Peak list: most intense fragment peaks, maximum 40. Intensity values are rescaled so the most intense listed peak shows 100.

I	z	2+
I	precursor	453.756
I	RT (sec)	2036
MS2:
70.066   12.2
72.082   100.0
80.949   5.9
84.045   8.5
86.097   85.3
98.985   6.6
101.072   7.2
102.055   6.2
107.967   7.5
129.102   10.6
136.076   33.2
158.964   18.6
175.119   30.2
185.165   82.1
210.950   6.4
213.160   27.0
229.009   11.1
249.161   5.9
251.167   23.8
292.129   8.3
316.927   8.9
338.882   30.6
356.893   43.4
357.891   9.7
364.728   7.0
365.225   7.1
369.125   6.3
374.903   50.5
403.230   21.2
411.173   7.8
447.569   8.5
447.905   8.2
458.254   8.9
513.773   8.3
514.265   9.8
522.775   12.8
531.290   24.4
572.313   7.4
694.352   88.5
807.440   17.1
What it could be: {"VLYQLDR": 0.99}
Explained intensity: 61%
Bonds covered: 5 of 6
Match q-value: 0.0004
Neutral mass: 905.497 Da
Order not fixed by the main ion series: L5-D6
Peak identities: {"y(1)": 175.119, "y(3)": 403.230, "y(4)": 531.290, "y(5)": 694.352, "y(6)": 807.440, "b(2)": 213.160, "y(4)-NH3": 514.265, "a(2)": 185.165, "int YQ": 292.129, "Imm-V": 72.082, "Imm-Q-NH3": 84.045, "Imm-L/I": 86.097, "Imm-Q": 101.072, "Imm-Y": 136.076}

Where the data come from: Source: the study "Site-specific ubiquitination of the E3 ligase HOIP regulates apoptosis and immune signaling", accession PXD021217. Organism(s): Homo sapiens. Conditions of this sample: strain: HEK293T; material: cells; extract: GST-linear TUBE pulldown, in-gel tryptic digest. Proteolysis: trypsin. Spectra were acquired by HCD fragmentation; the instrument was Q Exactive.